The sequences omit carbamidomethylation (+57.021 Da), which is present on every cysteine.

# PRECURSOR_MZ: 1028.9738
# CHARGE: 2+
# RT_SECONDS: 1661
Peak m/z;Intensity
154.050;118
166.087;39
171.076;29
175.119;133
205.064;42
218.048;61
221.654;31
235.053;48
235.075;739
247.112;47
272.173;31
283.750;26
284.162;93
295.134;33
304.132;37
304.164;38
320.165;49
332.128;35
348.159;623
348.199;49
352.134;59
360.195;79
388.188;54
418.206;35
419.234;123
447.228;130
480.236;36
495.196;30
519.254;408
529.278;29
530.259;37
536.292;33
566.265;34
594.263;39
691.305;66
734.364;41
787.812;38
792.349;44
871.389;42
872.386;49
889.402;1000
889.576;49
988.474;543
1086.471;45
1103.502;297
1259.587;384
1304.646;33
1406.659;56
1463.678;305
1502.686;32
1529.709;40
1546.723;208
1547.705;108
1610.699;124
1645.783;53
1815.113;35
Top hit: SM[+15.9949]LVM[+15.9949]GFGVDVPTGDTNER - firm
Calculated mass: 2055.9241 Da
Bond coverage: 15 of 18
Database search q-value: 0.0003
Order not shown by the fragments: S1-M2, G8-V9, G14-D15
Matched peaks: 171.08 [b2-64]; 175.12 [y1]; 205.06 [internal M[+15.9949]G]; 235.08 [b2]; 247.11 [internal VM[+15.9949]]; 284.16 [b3-64]; 304.13 [internal VM[+15.9949]G]; 304.16 [y2]; 320.17 [a3]; 348.16 [b3]; 352.13 [internal M[+15.9949]GF]; 360.20 [internal M[+15.9949]LV]; 418.21 [y3]; 419.23 [a4]; 447.23 [b4]; 519.25 [y4]; 566.27 [a5]; 594.26 [b5]; 691.31 [y6]; 792.35 [y7]; 871.39 [y8-18]; 889.40 [y8]; 988.47 [y9]; 1086.47 [y10-17]; 1103.50 [y10]; 1259.59 [y12]; 1406.66 [y13]; 1463.68 [y14]; 1546.72 [y15-64]; 1645.78 [y16-64]

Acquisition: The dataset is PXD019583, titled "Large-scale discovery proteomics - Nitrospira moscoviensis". Species: Nitrospira moscoviensis. Enzymatic digestion was performed using trypsin. Source instrument: Q Exactive.